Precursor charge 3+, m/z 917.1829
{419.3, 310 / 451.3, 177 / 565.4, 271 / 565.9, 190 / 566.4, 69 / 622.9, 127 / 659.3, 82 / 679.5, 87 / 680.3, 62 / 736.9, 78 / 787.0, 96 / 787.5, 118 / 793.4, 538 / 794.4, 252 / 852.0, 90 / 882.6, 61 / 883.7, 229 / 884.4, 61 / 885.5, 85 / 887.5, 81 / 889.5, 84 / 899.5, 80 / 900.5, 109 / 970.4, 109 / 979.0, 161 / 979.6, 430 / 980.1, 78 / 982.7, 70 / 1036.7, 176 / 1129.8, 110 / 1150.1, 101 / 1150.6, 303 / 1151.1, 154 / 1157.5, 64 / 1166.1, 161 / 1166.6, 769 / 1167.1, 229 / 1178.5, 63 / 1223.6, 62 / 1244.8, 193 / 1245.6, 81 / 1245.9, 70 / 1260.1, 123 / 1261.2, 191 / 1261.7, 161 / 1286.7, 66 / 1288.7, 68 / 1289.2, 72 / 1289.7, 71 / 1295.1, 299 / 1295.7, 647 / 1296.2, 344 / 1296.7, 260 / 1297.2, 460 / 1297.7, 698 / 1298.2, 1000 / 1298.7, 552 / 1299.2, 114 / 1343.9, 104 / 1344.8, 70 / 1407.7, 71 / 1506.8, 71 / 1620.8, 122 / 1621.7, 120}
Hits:
1. (tmtpro)-NPYNPSAETGAVDFVK(tmtpro)K(tmtpro): 99%
Modifications: a TMTpro tag on the N-terminus, a TMTpro tag on K16 and a TMTpro tag on K17; Formula: C106[13C]21H200N24[15N]6O36; Precursor error: +0.0 ppm; Cleavages seen: 12 of 16; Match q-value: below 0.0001; Protein's organism: Streptomyces formicae; Residues whose order the peaks leave open: P2-Y3, P5-S6, A7-E8, G10-A11
Assignments:
451.3  y(1) +K(tmtpro)
883.7  y(2) +K(tmtpro)
982.7  y(3) +V
1129.8  y(4) +F
565.4  y(4)²⁺
1244.8  y(5) +D
622.9  y(5)²⁺
1343.9  y(6) +V
736.9  y(8)²⁺ +GA
787.5  y(9)²⁺ +T
887.5  y(11)²⁺ +AE
979.0  y(13)²⁺ +PS
1166.6  y(16)²⁺ +PYN
419.3  b(1) +(tmtpro)-N
679.5  b(3) +PY
793.4  b(4) +N
1620.8  b(13)
884.4  b(14)²⁺ +F
1150.6  b(16)²⁺ +VK(tmtpro)
1261.7  b(9)-NH3
659.3  b(10)-H2O²⁺
794.4  b(4)+i
1245.6  y(5)+i
1344.8  y(6)+i
1621.7  b(13)+i

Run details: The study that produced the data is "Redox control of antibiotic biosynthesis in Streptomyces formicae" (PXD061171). Sampled organism(s): Streptomyces formicae. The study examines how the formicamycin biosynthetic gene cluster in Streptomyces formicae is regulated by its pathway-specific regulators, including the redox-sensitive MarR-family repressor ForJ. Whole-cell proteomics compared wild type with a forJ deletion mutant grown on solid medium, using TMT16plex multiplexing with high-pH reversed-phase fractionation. Sample conditions: material: whole-cell biomass; medium: SFM agar; time: 5 days growth. Protease used: trypsin. Instrument used: Orbitrap Eclipse. Fragmentation used: CID. Fragment masses are of low resolution, good to about 0.5 m/z.